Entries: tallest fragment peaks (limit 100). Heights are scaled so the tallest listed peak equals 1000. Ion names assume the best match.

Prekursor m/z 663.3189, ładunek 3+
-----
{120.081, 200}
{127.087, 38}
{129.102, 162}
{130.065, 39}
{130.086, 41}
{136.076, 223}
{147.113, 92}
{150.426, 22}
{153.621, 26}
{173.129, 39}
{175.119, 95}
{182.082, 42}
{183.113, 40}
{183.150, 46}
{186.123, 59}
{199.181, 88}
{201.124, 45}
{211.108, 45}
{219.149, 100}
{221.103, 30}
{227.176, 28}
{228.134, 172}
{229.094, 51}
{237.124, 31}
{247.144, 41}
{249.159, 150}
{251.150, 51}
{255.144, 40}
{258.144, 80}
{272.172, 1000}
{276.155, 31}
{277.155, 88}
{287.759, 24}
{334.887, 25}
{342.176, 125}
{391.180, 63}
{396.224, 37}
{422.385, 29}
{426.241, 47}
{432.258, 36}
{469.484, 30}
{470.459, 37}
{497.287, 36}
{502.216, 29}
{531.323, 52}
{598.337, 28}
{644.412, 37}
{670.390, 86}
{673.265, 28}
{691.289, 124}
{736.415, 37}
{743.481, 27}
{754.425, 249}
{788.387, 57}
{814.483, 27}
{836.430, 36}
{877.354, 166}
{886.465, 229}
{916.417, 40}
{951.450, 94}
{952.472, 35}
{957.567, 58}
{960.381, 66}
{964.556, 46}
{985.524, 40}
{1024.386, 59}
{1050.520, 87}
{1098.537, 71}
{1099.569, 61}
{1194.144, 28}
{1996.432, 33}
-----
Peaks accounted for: [(147.11, "y1 +K"), (276.16, "y2 +E"), (391.18, "y3 +D"), (691.29, "y6 +GNE"), (877.35, "y8 +GE"), (1024.39, "y9 +M(+15.99)"), (247.14, "b2 +FV"), (497.29, "b4 +IH"), (598.34, "b5 +T"), (754.43, "b7 +VG"), (426.24, "b8++ +P"), (964.56, "b9 +I"), (129.10, "y1-H2O"), (130.09, "y1-NH3"), (258.14, "y2-H2O"), (502.22, "y4-H2O"), (736.42, "b7-H2O"), (219.15, "a2"), (120.08, "imm F")]
Possible identities:
1) FVIHTVGPIM(+15.99)GEGNEDEK: 99%
Modifications: oxidation on M10; Calculated monoisotopic mass: 1986.9357 Da; Precursor mass error: -0.4 ppm; Bond coverage: 11 of 17; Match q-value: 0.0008; Neutral mass: 1986.935 Da

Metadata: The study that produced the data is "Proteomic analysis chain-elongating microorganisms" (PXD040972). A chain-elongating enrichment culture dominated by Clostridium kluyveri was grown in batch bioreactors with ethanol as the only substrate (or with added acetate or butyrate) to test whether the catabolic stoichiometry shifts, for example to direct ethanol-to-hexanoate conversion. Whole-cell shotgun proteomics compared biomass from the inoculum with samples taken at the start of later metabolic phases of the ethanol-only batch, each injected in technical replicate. Conditions of this sample: organism: Clostridium kluyveri-dominated enrichment culture; material: cell pellet; medium: mineral medium. Enzyme: trypsin. Mass spectrometer Q Exactive, fragmentation HCD.